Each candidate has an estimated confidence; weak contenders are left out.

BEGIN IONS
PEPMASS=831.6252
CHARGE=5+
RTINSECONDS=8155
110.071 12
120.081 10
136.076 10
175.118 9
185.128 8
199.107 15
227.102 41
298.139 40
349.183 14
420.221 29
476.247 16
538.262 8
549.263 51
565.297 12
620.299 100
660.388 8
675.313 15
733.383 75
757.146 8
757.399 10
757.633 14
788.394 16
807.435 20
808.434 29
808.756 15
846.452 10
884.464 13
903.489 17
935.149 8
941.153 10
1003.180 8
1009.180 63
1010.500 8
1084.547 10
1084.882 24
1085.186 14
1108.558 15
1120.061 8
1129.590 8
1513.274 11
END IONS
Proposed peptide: ATHDLHLWALTLTYHVASAHLAIDSTADPEAVLAEASSR (strong)
Chemical formula: C184H285N51O59 | Calculated monoisotopic mass: 4153.0869 Da | Mass error: +0.7 ppm | Cleavages seen: 14 of 38 | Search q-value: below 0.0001 | Protein match: Probable proton-coupled zinc antiporter SLC30A3 (Slc30a3, P97441) | Residues: 317-355 | Protein's organism: Mus musculus | Observed mass: 4153.090 Da | Order not fixed by the main ion series: A1-L5, W8-H20, L21-A22, I23-D24, S25-D28, P29-E30, A31-V32
Fragment annotation: imm H (110.071), imm Y (136.076), y1 (175.118), int(AL) (185.128), int(PE-28) (199.107), int(PE) (227.102), int(PEA) (298.139), y3 (349.183), y4 (420.221), b5 (538.262), y5 (549.263), y11^2+ (565.297), y6 (620.299), b6 (675.313), y7 (733.383), b7 (788.394), b22^3+ (808.434), b24^3+ (884.464), y9 (903.489), b28^3+ (1009.180), b30^3+ (1084.547), b30^3+ M+1 (1084.882), b20^2+ (1120.061), y11 (1129.590), b28^2+ (1513.274)

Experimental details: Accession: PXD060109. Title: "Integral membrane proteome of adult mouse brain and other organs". The origin of the sample is Mus musculus. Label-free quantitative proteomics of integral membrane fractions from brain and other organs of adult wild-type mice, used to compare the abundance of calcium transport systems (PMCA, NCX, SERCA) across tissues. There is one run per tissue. Proteolysis was carried out with trypsin.